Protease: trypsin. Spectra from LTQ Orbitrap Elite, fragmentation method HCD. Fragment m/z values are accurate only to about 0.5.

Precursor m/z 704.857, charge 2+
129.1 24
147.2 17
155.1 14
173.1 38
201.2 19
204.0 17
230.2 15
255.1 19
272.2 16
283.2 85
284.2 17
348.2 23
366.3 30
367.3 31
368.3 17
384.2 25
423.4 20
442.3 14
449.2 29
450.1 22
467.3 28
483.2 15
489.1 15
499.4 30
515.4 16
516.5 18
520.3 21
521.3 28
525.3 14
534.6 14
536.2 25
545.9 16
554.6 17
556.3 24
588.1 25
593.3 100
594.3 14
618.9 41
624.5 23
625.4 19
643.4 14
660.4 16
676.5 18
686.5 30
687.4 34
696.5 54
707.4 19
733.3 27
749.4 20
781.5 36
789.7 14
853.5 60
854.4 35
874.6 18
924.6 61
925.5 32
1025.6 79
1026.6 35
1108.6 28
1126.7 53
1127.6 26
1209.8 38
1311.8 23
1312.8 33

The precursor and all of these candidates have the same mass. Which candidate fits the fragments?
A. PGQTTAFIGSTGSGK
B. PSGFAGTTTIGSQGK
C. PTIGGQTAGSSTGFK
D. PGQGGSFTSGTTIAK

The answer is A. Match counts for b and y ions: 15 for A, 3 for B, 4 for C and 6 for D.

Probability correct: 99%
Identified fragments: 129.1 (y1-H2O); 147.2 (y1); 155.1 (b2); 204.0 (y2); 255.1 (a3); 283.2 (b3); 348.2 (y4); 366.3 (b4-H2O); 367.3 (b4-NH3); 384.2 (b4); 449.2 (y5); 467.3 (b5-H2O); 536.2 (y6); 556.3 (b6); 593.3 (y7); 594.3 (y7 13C); 853.5 (y9); 854.4 (y9 13C); 924.6 (y10); 925.5 (y10 13C); 1025.6 (y11); 1026.6 (y11 13C); 1108.6 (y12-H2O); 1126.7 (y12); 1127.6 (y12 13C); 1311.8 (y14)